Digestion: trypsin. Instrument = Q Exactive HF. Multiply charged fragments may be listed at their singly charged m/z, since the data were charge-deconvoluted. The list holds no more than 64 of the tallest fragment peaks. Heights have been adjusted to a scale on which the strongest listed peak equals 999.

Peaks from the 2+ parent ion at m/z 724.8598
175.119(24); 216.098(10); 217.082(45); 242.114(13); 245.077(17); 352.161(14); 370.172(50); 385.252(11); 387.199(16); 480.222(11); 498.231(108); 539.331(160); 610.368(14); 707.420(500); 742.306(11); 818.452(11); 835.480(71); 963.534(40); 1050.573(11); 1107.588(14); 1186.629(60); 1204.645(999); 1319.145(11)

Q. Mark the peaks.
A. {"y1": 175.119, "y3": 385.252, "y5": 539.331, "y6": 610.368, "y7": 707.420, "y8": 835.480, "y9": 963.534, "y10": 1050.573, "y11": 1107.588, "y12": 1204.645, "b2": 245.077, "b7": 742.306, "y8-17": 818.452, "y12-18": 1186.629, "a2": 217.082, "SQ internal": 216.098, "PGS internal": 242.114, "PGSQ internal": 370.172, "PGSQQ internal": 498.231}

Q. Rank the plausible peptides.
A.
1. DEPGSQQPAPGPIR 0.99

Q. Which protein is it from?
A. Methenyltetrahydrofolate synthase domain-containing protein (Mthfsd, Q3URQ7), residues 256 to 269.

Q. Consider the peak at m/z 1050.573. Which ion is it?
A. The m/z 1050.573 peak is y10, meaning the last 10 residues (SQQPAPGPIR), charge 1+.

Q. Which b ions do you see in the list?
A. b2 and b7.